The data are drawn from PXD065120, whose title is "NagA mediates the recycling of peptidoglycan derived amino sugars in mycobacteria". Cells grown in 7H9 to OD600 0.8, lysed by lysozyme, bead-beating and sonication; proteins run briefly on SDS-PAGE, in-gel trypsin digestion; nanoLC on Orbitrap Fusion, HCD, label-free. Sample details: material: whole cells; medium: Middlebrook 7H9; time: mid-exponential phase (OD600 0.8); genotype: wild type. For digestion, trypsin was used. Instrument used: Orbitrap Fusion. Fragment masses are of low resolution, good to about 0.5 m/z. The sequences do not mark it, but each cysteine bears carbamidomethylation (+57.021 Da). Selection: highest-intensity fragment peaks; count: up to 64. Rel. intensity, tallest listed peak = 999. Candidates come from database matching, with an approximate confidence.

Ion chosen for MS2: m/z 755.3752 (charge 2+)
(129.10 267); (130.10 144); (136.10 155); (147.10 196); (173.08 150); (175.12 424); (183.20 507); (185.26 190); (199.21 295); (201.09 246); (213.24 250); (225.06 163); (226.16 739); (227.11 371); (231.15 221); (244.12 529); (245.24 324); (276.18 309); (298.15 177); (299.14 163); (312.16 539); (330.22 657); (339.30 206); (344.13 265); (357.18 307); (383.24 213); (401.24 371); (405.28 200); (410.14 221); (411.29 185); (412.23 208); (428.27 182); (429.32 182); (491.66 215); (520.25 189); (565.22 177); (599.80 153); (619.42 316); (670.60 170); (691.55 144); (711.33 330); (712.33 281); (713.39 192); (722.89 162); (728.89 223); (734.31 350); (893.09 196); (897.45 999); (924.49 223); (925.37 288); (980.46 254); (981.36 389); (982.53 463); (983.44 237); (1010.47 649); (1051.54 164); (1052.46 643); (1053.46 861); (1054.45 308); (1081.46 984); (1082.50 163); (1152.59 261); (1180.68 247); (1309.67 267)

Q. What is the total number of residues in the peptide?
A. The peptide has 13 residues.

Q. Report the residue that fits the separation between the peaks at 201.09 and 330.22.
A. Taking the difference yields 129.13, in agreement with glutamate (E), residue mass 129.04.

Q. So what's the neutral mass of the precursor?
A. 1508.736 Da, obtained as 2 × (m/z − 1.00728).

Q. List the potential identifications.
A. VTEVALYDVDETR
Certainty: very high, 99%

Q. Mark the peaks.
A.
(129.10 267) n/a; (130.10 144) n/a; (136.10 155) immonium Y; (147.10 196) n/a; (173.08 150) a2; (175.12 424) y1; (183.20 507) b2-H2O; (185.26 190) n/a; (199.21 295) n/a; (201.09 246) b2; (213.24 250) n/a; (225.06 163) n/a; (226.16 739) n/a; (227.11 371) n/a; (231.15 221) n/a; (244.12 529) n/a; (245.24 324) n/a; (276.18 309) y2; (298.15 177) n/a; (299.14 163) n/a; (312.16 539) b3-H2O; (330.22 657) b3; (339.30 206) n/a; (344.13 265) n/a; (357.18 307) n/a; (383.24 213) n/a; (401.24 371) a4; (405.28 200) y3; (410.14 221) n/a; (411.29 185) n/a; (412.23 208) b4-NH3; (428.27 182) n/a; (429.32 182) n/a; (491.66 215) n/a; (520.25 189) y4; (565.22 177) n/a; (599.80 153) n/a; (619.42 316) y5; (670.60 170) n/a; (691.55 144) n/a; (711.33 330) n/a; (712.33 281) n/a; (713.39 192) n/a; (722.89 162) n/a; (728.89 223) n/a; (734.31 350) y6; (893.09 196) n/a; (897.45 999) y7; (924.49 223) n/a; (925.37 288) n/a; (980.46 254) n/a; (981.36 389) n/a; (982.53 463) n/a; (983.44 237) n/a; (1010.47 649) y8; (1051.54 164) n/a; (1052.46 643) n/a; (1053.46 861) n/a; (1054.45 308) n/a; (1081.46 984) y9; (1082.50 163) y9 13C; (1152.59 261) n/a; (1180.68 247) y10; (1309.67 267) y11

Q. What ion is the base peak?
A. The peak at m/z 897.45 is assigned to y7, which represents the last 7 residues (YDVDETR), charge 1+.